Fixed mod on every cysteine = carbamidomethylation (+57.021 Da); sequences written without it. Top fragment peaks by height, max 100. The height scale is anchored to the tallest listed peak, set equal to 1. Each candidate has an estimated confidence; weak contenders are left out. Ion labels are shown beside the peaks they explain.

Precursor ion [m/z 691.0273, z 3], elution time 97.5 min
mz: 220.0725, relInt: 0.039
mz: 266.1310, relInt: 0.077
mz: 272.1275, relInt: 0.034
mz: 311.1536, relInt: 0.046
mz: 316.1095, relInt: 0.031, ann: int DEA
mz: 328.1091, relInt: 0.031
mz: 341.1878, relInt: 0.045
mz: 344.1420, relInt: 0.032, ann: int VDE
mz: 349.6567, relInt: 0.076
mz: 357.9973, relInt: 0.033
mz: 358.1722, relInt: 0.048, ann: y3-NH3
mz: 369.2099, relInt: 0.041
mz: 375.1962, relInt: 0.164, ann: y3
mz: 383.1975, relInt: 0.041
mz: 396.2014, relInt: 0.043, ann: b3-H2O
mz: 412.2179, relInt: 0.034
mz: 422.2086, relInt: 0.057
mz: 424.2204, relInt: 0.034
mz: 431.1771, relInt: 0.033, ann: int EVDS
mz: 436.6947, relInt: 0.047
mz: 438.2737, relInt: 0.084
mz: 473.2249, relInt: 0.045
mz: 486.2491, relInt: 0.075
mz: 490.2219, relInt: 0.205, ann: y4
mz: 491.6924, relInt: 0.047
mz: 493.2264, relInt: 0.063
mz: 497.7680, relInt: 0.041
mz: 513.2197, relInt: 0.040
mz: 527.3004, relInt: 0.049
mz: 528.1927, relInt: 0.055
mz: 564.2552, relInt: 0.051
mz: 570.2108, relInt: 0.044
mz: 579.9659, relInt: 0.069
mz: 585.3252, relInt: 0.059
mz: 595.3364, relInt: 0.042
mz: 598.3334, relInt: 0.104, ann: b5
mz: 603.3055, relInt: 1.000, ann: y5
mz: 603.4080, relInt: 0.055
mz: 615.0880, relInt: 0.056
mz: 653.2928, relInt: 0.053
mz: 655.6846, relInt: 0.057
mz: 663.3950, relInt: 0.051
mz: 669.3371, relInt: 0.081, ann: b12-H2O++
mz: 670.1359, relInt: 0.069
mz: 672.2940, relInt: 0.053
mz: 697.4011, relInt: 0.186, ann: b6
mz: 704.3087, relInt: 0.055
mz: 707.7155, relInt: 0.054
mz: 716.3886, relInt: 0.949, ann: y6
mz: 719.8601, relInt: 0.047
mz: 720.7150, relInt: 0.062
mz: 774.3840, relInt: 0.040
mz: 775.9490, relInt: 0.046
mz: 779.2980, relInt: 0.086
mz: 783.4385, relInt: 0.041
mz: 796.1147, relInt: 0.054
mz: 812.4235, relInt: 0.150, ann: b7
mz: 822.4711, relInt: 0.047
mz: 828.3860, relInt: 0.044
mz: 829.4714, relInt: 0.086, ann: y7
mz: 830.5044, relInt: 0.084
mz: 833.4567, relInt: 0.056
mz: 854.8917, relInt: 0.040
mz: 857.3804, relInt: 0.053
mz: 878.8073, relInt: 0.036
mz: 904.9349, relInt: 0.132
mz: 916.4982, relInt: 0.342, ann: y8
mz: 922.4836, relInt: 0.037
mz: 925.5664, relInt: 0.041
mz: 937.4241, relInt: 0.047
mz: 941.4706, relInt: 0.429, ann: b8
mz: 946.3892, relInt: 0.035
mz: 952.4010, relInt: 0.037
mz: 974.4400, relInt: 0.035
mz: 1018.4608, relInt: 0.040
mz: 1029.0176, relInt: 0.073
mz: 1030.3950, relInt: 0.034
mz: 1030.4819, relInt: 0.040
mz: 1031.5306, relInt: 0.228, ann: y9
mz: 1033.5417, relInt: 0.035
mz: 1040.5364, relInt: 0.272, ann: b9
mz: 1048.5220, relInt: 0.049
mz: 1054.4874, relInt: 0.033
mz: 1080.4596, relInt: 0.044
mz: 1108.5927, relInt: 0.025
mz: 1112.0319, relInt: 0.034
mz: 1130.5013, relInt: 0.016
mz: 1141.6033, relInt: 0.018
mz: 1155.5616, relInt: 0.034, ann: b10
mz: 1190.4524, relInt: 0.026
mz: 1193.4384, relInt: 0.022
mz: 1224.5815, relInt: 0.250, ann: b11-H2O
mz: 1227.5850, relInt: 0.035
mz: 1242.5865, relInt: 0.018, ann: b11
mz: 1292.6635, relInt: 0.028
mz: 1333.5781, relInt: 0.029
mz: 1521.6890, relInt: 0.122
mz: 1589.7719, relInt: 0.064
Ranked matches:
#1 LHYALVDEVDSILIDEAR (confidence 0.99)
Molecular formula: C92H147N23O31
Calculated mass: 2070.0633 Da
Explained intensity: 55%
Bonds covered: 11 of 17
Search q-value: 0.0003
From protein: Protein translocase subunit SecA (secA, Q8X996)
Position in protein: 203-220
Organism: Escherichia coli
Measured neutral mass: 2070.060 Da
Order not fixed by the main ion series: L1-L5, E16-R18

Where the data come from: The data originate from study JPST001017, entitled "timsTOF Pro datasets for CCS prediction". The analysed material came from Escherichia coli. Sample details: run type: fraction series; extract: tryptic digest, SCX StageTip fractionation; fraction: SCX fraction 1. enzyme=trypsin. Mass spectrometer used: timsTOF Pro.